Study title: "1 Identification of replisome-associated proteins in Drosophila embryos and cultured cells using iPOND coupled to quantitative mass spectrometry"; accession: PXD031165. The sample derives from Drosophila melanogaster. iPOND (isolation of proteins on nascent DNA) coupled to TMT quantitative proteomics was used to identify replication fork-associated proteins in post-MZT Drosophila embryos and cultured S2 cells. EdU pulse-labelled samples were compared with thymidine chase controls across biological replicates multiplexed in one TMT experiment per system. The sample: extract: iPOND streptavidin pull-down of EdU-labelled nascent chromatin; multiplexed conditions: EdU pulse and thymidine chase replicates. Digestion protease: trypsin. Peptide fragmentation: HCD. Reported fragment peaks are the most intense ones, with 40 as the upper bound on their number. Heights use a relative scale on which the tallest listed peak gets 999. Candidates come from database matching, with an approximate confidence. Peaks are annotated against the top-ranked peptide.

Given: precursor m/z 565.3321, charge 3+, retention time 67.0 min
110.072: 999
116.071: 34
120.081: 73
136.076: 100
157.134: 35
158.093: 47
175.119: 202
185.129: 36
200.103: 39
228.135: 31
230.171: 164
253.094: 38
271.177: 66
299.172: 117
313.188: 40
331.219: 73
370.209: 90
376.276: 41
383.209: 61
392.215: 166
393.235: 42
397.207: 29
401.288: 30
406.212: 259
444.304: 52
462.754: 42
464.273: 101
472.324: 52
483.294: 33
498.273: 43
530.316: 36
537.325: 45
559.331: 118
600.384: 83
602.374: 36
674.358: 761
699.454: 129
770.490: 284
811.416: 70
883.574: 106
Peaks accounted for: 175.119 [y1 +R]; 401.288 [y3 +II]; 472.324 [y4 +A]; 600.384 [y5 +Q]; 699.454 [y6 +V]; 770.490 [y7 +A]; 883.574 [y8 +L]; 331.219 [b1 +[TMT6plex]-T]; 444.304 [b2 +I]; 559.331 [b3 +D]; 674.358 [b4 +D]; 811.416 [b5 +H]; 406.212 [b5^2+]; 462.754 [b6^2+ +L]; 498.273 [b7^2+ +A]; 158.093 [y1-NH3]; 271.177 [y2-NH3]; 397.207 [b5-H2O^2+]; 157.134 [internal LA-CO]; 185.129 [internal LA]; 200.103 [internal QA]; 228.135 [internal VQ]; 253.094 [internal DH]; 299.172 [internal AVQ]; 313.188 [internal QAI]; 370.209 [internal AVQA]; 110.072 [immonium H]; 230.171 [whole tag]
Putative peptide: [TMT6plex]-TIDDHLAVQAIIR
Certainty: near certain, 99%
Modifications: a TMT 6/10/11-plex tag on the N-terminus | Chemical formula: C72[13C]4H129N20[15N]O22 | Theoretical neutral mass: 1692.9726 Da | Error: +1.1 ppm | Matched intensity: 84% | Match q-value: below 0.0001 | Protein match: 2-oxoglutarate dehydrogenase, mitochondrial (Ogdh1, A8JNU6) | Residues: 123-135 | Taxon: Drosophila melanogaster | Order not fixed by the main ion series: none